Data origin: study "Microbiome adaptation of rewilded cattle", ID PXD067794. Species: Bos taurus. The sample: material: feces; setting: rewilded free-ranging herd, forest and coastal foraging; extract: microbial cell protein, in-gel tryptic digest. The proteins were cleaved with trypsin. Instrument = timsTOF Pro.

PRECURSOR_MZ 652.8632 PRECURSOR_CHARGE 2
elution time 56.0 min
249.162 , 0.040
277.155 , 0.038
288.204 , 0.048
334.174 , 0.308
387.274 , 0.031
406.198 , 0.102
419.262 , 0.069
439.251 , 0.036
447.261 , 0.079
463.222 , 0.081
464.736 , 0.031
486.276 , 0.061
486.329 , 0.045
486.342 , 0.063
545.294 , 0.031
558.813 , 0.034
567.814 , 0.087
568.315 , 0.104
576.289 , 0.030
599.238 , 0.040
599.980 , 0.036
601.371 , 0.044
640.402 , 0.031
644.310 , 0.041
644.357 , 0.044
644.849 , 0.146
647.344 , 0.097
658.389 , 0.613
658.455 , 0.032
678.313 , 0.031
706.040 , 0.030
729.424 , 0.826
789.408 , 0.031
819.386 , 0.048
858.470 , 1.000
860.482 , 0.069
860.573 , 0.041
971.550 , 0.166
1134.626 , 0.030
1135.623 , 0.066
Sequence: GLYLEAGDVVLR
P(correct): 99%
Other possibilities: none close
Calculated monoisotopic mass: 1303.7136 Da
Bond coverage: 9 of 11
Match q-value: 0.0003
Neutral mass: 1303.712 Da
Residues whose order the peaks leave open: G1-L2, L11-R12
Identified fragments:
  249.162 internal LY-CO
  277.155 internal LY
  288.204 y_2
  334.174 b_3
  387.274 y_3
  406.198 internal YLE
  447.261 b_4
  486.276 y_9 2+
  486.342 y_4
  558.813 y_10-H2O 2+
  567.814 y_10 2+
  568.315 y_10 2+ isotope
  601.371 y_5
  644.357 precursor-NH3 2+
  647.344 b_6
  658.389 y_6
  729.424 y_7
  819.386 b_8
  858.470 y_8
  971.550 y_9
  1134.626 y_10